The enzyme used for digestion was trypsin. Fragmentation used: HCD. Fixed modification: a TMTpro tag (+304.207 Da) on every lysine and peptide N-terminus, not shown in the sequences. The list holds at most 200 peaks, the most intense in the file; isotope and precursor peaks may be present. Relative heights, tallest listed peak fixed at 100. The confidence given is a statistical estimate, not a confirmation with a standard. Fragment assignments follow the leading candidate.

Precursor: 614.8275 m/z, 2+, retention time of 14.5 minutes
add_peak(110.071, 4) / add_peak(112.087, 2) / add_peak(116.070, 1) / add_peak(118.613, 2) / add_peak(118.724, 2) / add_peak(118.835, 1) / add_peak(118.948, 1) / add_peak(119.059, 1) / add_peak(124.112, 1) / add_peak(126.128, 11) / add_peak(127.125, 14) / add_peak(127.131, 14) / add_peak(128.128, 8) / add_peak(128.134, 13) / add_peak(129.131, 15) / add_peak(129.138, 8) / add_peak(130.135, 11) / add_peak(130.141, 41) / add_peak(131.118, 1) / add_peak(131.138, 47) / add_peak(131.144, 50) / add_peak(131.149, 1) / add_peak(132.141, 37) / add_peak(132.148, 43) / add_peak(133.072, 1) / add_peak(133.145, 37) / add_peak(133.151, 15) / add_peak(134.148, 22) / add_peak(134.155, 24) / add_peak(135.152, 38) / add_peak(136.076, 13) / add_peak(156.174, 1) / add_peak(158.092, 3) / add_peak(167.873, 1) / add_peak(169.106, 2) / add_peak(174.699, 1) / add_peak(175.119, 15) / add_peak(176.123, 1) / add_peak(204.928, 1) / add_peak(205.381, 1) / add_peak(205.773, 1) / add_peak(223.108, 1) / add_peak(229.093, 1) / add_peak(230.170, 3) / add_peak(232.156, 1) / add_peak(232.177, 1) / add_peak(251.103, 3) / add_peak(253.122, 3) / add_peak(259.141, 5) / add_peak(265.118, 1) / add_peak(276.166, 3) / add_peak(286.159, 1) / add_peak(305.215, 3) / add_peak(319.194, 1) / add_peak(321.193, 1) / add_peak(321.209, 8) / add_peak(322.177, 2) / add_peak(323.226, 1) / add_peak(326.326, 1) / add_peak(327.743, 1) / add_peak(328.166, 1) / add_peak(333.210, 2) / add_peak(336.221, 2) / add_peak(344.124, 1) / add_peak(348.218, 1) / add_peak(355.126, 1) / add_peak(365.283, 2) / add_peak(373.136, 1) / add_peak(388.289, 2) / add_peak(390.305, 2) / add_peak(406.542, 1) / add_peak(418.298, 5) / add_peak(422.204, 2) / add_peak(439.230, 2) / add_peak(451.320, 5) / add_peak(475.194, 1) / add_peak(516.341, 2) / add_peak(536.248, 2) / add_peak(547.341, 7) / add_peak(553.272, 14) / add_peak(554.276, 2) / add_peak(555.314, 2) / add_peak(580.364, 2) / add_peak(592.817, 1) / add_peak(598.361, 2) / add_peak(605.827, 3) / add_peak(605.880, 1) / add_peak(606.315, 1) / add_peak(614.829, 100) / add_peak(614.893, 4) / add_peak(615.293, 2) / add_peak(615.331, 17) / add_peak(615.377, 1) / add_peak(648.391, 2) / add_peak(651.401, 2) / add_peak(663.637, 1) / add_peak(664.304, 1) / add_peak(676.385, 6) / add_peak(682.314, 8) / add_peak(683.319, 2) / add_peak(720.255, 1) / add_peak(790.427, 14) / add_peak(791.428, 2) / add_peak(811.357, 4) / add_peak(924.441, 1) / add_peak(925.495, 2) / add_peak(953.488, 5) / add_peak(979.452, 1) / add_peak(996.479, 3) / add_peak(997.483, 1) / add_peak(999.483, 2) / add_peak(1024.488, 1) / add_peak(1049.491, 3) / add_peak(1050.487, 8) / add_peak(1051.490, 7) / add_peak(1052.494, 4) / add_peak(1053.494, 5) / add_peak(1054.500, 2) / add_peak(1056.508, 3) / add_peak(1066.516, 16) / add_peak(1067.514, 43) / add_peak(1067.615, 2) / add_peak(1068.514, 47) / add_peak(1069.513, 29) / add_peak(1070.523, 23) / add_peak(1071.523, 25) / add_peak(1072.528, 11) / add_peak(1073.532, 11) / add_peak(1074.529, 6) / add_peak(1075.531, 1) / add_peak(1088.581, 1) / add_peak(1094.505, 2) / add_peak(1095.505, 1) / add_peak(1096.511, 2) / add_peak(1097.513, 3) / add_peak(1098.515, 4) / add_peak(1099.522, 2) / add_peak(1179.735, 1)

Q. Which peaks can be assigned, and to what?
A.
| m/z | ion |
|---|---|
| 112.087 | imm R-NH3 |
| 126.128 | tag reporter |
| 127.125 | tag reporter |
| 127.131 | tag reporter |
| 128.128 | tag reporter |
| 128.134 | tag reporter |
| 129.131 | tag reporter |
| 129.138 | tag reporter |
| 130.135 | tag reporter |
| 130.141 | tag reporter |
| 131.138 | tag reporter |
| 131.144 | tag reporter |
| 131.149 | tag reporter |
| 132.141 | tag reporter |
| 132.148 | tag reporter |
| 133.145 | tag reporter |
| 133.151 | tag reporter |
| 134.148 | tag reporter |
| 134.155 | tag reporter |
| 135.152 | tag reporter |
| 136.076 | imm Y |
| 158.092 | y1-NH3 |
| 175.119 | y1 |
| 176.123 | y1 isotope |
| 259.141 | y2-NH3 |
| 276.166 | y2 |
| 305.215 | tag ion |
| 355.126 | internal-EEN-H2O |
| 373.136 | internal-EEN |
| 390.305 | a1 |
| 418.298 | b1 |
| 422.204 | y3-NH3 |
| 439.230 | y3 |
| 536.248 | y4-NH3 |
| 547.341 | b2 |
| 553.272 | y4 |
| 554.276 | y4 isotope |
| 605.827 | prec-H2O++ |
| 606.315 | prec-NH3++ |
| 614.829 | prec++ |
| 615.331 | prec++ isotope |
| 648.391 | a3 |
| 664.304 | y5-H2O |
| 676.385 | b3 |
| 682.314 | y5 |
| 683.319 | y5 isotope |
| 790.427 | b4 |
| 791.428 | b4 isotope |
| 811.357 | y6 |
| 925.495 | a5 |
| 953.488 | b5 |

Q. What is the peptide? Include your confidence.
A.
1) LEENYTR, confident, 99%